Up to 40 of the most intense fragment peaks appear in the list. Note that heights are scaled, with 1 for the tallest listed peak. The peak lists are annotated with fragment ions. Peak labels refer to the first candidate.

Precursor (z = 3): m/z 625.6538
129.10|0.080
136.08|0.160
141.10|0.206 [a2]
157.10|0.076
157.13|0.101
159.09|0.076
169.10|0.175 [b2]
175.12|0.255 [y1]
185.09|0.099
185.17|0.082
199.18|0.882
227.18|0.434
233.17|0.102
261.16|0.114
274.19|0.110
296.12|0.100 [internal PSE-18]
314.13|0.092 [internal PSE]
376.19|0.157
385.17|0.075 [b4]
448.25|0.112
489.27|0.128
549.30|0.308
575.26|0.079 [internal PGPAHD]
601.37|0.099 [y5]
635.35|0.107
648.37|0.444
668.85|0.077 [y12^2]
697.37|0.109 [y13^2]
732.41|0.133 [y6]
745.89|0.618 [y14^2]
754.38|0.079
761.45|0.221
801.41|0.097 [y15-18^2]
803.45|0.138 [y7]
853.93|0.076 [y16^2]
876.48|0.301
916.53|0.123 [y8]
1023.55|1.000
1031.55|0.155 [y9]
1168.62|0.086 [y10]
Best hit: APSEPGPAHDLAMALLER
Est. probability: 0.99
Molecular formula: C81H131N23O26S | Theoretical neutral mass: 1873.9356 Da | Precursor mass error: +2.1 ppm | Explained intensity: 34% | Bond coverage: 11 of 17 | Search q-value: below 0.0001 | Protein's organism: Myxococcus xanthus
Probable co-eluting peptide: IIFDIVTSSVR, 2+, precursor 625.36. Ions: b2 227.18, y2 274.19, y4 448.25, b4 489.27, y5 549.30, y6 648.37, y7 761.45, y8 876.48, y9 1023.55

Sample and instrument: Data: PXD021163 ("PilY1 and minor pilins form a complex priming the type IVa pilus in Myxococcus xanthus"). The sample comes from Myxococcus xanthus DK 1622. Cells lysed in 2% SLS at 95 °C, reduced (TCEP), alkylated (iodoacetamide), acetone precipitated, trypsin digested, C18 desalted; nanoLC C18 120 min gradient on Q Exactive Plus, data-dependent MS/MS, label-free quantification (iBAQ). The sample: strain: DK1622 derivative. The digest was prepared with trypsin.